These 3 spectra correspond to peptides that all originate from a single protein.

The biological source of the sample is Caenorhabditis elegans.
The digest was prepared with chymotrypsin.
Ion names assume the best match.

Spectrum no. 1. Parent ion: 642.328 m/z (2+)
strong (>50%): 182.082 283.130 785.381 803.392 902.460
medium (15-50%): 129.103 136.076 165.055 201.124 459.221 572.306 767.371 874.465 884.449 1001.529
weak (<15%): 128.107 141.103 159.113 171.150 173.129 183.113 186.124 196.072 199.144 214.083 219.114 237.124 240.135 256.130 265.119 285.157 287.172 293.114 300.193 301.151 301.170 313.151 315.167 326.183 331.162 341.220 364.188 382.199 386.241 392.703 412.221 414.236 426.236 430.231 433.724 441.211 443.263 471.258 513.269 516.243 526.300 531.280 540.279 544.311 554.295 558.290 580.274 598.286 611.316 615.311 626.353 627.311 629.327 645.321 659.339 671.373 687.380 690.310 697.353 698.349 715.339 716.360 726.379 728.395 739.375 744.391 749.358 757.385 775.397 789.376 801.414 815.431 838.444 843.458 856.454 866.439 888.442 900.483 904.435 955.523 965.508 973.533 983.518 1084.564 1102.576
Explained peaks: 182.08 = y1; 283.13 = y2; 382.20 = y3; 287.17 = b3; 459.22 = b5; 572.31 = b6; 629.33 = b7; 315.17 = b7++; 716.36 = b8; 803.39 = b9; 902.46 = b10; 1001.53 = b11; 1102.58 = b12; 265.12 = y2-H2O; 364.19 = y3-H2O; 326.18 = b4-H2O; 441.21 = b5-H2O; 554.30 = b6-H2O; 611.32 = b7-H2O; 698.35 = b8-H2O; 785.38 = b9-H2O; 884.45 = b10-H2O; 983.52 = b11-H2O; 1084.56 = b12-H2O; 544.31 = a6; 775.40 = a9; 874.47 = a10; 973.53 = a11; 171.15 = int. VV-CO; 173.13 = int. VT-CO; 183.11 = int. VT-H2O; 186.12 = int. GK; 199.14 = int. VV; 201.12 = int. VT; 300.19 = int. VVT; 301.15 = int. KGD; 331.16 = int. GSSV; 414.24 = int. KGDI; 136.08 = imm Y
Proposed peptide: TGKGDIGSSVVTY (0.99)

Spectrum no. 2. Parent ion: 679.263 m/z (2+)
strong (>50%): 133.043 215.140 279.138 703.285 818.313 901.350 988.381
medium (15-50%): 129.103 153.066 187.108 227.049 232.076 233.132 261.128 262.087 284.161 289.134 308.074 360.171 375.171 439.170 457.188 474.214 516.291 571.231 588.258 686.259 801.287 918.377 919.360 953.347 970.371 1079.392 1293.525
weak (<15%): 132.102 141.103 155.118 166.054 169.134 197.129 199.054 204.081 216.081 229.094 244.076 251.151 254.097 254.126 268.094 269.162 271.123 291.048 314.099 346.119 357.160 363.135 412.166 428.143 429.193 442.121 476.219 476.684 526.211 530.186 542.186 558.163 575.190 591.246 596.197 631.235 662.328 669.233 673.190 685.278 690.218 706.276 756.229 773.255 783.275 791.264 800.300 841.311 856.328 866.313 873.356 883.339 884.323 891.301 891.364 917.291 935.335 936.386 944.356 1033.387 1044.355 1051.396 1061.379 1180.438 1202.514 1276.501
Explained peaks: 132.10 = y1; 279.14 = y2; 439.17 = y3; 884.32 = y7; 289.13 = b2; 360.17 = b3; 474.21 = b4; 588.26 = b5; 703.29 = b6; 818.31 = b7; 919.36 = b8; 1079.39 = b9; 215.14 = y2-CH4SO; 261.13 = y2-H2O; 375.17 = y3-CH4SO; 476.22 = y4-CH4SO; 591.25 = y5-CH4SO; 706.28 = y6-CH4SO; 866.31 = y7-H2O; 271.12 = b2-H2O; 457.19 = b4-NH3; 571.23 = b5-NH3; 685.28 = b6-H2O; 686.26 = b6-NH3; 800.30 = b7-H2O; 801.29 = b7-NH3; 901.35 = b8-H2O; 1061.38 = b9-H2O; 891.36 = a8; 1051.40 = a9; 346.12 = int. C(+57.02)AN; 133.04 = imm C(cam)
Proposed peptide: KC(+57.02)ANNDDTC(+57.02)M(+15.99)L (0.99)

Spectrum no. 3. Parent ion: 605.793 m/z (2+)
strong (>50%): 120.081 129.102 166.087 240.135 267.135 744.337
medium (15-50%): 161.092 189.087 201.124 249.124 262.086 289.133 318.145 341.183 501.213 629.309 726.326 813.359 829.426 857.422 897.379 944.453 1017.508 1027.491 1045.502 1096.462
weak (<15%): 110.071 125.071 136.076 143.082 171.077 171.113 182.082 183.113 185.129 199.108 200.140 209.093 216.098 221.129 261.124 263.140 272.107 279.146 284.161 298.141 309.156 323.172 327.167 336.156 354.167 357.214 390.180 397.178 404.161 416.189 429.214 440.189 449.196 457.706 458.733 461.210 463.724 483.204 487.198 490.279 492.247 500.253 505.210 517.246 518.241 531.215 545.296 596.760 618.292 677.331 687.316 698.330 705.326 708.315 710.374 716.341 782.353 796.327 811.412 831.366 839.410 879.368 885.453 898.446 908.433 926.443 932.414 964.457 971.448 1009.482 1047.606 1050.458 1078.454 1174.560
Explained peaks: 166.09 = y1; 267.14 = y2; 354.17 = y3; 710.37 = y6; 971.45 = y8; 240.14 = b2; 341.18 = b3; 501.21 = b4; 629.31 = b5; 744.34 = b6; 857.42 = b7; 429.21 = b7++; 944.45 = b8; 1045.50 = b9; 249.12 = y2-H2O; 336.16 = y3-H2O; 323.17 = b3-H2O; 483.20 = b4-H2O; 726.33 = b6-H2O; 839.41 = b7-H2O; 926.44 = b8-H2O; 463.72 = b8-H2O++; 1027.49 = b9-H2O; 716.34 = a6; 829.43 = a7; 1017.51 = a9; 161.09 = int. ST-CO; 171.08 = int. ST-H2O; 183.11 = int. LS-H2O; 189.09 = int. ST; 201.12 = int. LS; 262.09 = int. TC(+57.02); 289.13 = int. C(+57.02)K; 357.21 = int. KDL; 390.18 = int. KTC(+57.02); 404.16 = int. C(+57.02)KD; 505.21 = int. TC(+57.02)KD; 517.25 = int. C(+57.02)KDL; 120.08 = imm F
Proposed peptide: (-17.03)-QKTC(+57.02)KDLSTF (0.99)

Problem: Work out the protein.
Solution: Proliferating cell nuclear antigen (pcn-1, O02115).

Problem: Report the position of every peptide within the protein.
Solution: KCANNDDTCML (80-90), QKTCKDLSTF (146-155), TGKGDIGSSVVTY (171-183).

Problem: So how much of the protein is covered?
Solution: 13% of the sequence (34 out of 263 residues).